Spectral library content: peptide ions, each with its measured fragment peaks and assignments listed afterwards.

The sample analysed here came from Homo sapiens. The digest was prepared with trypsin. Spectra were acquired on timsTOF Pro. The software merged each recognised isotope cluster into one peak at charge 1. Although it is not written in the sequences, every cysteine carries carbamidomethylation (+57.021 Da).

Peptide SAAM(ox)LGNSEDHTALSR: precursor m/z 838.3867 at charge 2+
mz:1186.540 | y:100 | id:y11+; mz:1675.776 | y:97 | id:p+; mz:1611.775 | y:58; mz:377.147 | y:40 | id:b4+; mz:1382.660 | y:28 | id:y13-CH4SO+;
mz:684.378 | y:27 | id:y6+; mz:1129.532 | y:27 | id:y10+; mz:446.272 | y:27 | id:y4+; mz:1015.485 | y:26 | id:y9+; mz:1299.626 | y:25 | id:y12+;
mz:1518.709 | y:16; mz:651.316 | y:16; mz:794.874 | y:15 | id:y15++; mz:547.258 | y:14 | id:b6+; mz:547.319 | y:14 | id:y5+;
mz:1595.732 | y:14; mz:1657.762 | y:13; mz:576.759 | y:13; mz:359.132 | y:13 | id:b4-H2O+; mz:245.123 | y:12 | id:y2-NH3+;
mz:262.150 | y:10 | id:y2+; mz:928.453 | y:10 | id:y8+; mz:565.266 | y:10 | id:y10++; mz:1593.765 | y:9; mz:1300.649 | y:9;
mz:1446.671 | y:8 | id:y13+; mz:650.325 | y:8 | id:y12++; mz:748.333 | y:8 | id:b8+; mz:566.253 | y:8; mz:779.857 | y:8;
mz:1003.492 | y:8; mz:859.367 | y:8 | id:b9-H2O+; mz:426.236 | y:8 | id:b5-CH4SO+; mz:411.154 | y:8; mz:483.248 | y:8;
mz:735.823 | y:8; mz:800.411 | y:7; mz:398.226 | y:7; mz:820.888 | y:7; mz:512.148 | y:7;
mz:707.822 | y:7 | id:b14++; mz:1211.281 | y:7; mz:458.208 | y:7; mz:318.108 | y:7; mz:1189.567 | y:6;
mz:771.365 | y:6; mz:750.836 | y:6 | id:y14-NH3++; mz:504.232 | y:6; mz:705.343 | y:6; mz:304.174 | y:6;
mz:612.240 | y:6; mz:1197.534 | y:6; mz:605.201 | y:6; mz:718.850 | y:6; mz:375.235 | y:6 | id:y3+;
mz:497.242 | y:6; mz:788.872 | y:5; mz:976.374 | y:5; mz:683.821 | y:5; mz:715.827 | y:5;
mz:666.314 | y:5; mz:597.285 | y:5; mz:353.172 | y:5; mz:427.199 | y:5
Estimated confidence: 0.99